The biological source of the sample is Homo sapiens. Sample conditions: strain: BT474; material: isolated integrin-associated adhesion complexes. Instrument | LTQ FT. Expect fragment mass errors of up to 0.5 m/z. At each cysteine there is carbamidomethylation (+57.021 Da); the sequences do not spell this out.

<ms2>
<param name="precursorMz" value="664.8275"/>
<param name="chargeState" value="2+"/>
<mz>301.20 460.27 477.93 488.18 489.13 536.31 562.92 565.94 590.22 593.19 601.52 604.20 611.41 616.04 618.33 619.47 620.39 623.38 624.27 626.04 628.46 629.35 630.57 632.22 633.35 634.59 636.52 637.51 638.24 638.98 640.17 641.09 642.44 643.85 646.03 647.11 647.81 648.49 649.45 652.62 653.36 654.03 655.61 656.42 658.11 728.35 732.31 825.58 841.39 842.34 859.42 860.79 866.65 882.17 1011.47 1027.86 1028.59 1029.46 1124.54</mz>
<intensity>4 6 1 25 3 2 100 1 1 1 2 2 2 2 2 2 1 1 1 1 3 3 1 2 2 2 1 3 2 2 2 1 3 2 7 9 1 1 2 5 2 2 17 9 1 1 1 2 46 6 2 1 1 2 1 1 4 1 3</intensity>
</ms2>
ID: GFP(ox)GLP(ox)GPSGEPGK
Chance of being right: 98%
Modifications: oxidation on P3 and oxidation on P6
Elemental formula: C59H89N15O20
Precursor mass error: -0.3 ppm
Share of listed intensity explained: 68%
Residues whose order the peaks leave open: G1-F2, P3-L5, P6-S9, G10-E11, P12-K14
Peak annotations: 301.20 (y3); 460.27 (a5); 488.18 (b5); 489.13 (b5+i); 562.92 (y12^2); 653.36 (y7-H2O); 655.61 (p-H2O^2); 841.39 (y9); 842.34 (b9); 1028.59 (b11); 1029.46 (b11+i); 1124.54 (y12)